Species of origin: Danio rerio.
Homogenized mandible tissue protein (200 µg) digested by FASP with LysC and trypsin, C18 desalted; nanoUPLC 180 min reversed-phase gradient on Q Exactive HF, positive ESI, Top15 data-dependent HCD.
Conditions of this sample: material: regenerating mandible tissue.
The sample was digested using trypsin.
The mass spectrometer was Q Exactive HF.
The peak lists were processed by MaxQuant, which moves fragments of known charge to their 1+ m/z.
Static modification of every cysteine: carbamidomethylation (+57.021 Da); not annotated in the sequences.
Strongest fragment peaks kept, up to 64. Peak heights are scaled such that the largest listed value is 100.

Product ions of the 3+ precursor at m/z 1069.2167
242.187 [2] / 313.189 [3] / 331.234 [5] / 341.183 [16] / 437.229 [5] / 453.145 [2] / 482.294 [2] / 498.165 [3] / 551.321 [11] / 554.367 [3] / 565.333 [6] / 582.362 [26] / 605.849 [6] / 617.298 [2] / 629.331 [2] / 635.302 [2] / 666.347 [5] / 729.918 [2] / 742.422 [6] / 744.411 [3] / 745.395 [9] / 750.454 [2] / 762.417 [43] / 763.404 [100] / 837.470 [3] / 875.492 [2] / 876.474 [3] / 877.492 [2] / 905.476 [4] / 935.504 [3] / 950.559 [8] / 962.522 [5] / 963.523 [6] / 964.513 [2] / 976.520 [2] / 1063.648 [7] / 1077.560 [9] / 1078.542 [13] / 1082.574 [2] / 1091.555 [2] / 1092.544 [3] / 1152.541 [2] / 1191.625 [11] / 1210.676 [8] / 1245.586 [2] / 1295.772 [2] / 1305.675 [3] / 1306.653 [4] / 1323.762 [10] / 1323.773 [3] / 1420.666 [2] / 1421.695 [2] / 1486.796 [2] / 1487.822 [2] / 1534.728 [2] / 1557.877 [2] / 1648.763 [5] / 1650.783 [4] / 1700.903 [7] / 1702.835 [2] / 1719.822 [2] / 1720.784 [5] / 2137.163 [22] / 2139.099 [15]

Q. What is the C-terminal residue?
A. Residue: lysine (K).

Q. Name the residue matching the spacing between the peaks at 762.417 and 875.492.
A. A residue mass of 113.084, that of leucine or isoleucine (L/I), matches the observed gap of 113.075.

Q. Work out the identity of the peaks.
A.
mz,ion
331.234,y3+ +LAK
551.321,y5+ +GY
762.417,y7+ +PN
875.492,y8+ +I
962.522,y9+ +S
1077.560,y10+ +D
1305.675,y12+ +DI
1648.763,y15+ +DNN
1719.822,y16+ +A
242.187,b2+ +KL
582.362,b6+
750.454,b8+ +PA
950.559,b10+ +SL
1063.648,b11+ +L
1210.676,b12+ +M[Oxidation]
605.849,b12++
1323.773,b13+ +L
1557.877,b15+ +YA
745.395,y7-NH3+
565.333,b6-NH3+
554.367,a6+
1295.772,a13+
341.183,PSGV internal
629.331,PASLLM[Oxidation] internal
963.523,y9+ isotope

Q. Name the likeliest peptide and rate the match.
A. KLPSGVPASLLM[Oxidation]LYADNNDIDSIPNGYLAK (0.99)

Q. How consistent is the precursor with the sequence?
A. The mass error is -2.9 ppm, as the calculated m/z is 1069.2198.

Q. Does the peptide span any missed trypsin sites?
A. 1 altogether: after K1.

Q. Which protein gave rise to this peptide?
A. Lumican (lum, Q6IQQ7), residues 204 to 233.

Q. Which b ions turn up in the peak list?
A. b2, b6, b8, b10, b11, b12, b13 and b15.